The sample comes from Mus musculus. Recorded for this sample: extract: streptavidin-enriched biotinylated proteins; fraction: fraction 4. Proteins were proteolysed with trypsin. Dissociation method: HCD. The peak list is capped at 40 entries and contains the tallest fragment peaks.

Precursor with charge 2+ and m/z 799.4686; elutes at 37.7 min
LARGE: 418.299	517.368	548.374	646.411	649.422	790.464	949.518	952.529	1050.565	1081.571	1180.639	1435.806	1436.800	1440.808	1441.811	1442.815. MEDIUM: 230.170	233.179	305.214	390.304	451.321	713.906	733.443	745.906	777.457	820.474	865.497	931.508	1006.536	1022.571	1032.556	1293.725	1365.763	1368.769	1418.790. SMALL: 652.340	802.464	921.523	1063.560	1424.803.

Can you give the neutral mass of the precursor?
1596.923 Da; that is (m/z − 1.00728) times 2.

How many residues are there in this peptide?
It contains 9 residues.

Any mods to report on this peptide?
Yes, record a TMTpro tag on the N-terminus and a TMTpro tag on K9.

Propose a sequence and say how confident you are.
1. (+304.21)-LVESSETPK(+304.21) (confidence 0.99)

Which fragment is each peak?
451.321 is y1, 548.374 is y2, 649.422 is y3, 865.497 is y5, 952.529 is y6, 1081.571 is y7, 1180.639 is y8, 418.299 is b1, 517.368 is b2, 646.411 is b3, 733.443 is b4, 820.474 is b5, 949.518 is b6, 1050.565 is b7, 1063.560 is y7-H2O, 802.464 is b5-H2O, 931.508 is b6-H2O, 1032.556 is b7-H2O, 390.304 is a1, 921.523 is a6, 1022.571 is a7, 790.464 is p-H2O++, 305.214 is intact tag

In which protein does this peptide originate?
Protein ELFN1 (Elfn1, Q8C8T7), residues 511 to 519.

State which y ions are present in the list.
y1, y2, y3, y5, y6, y7 and y8.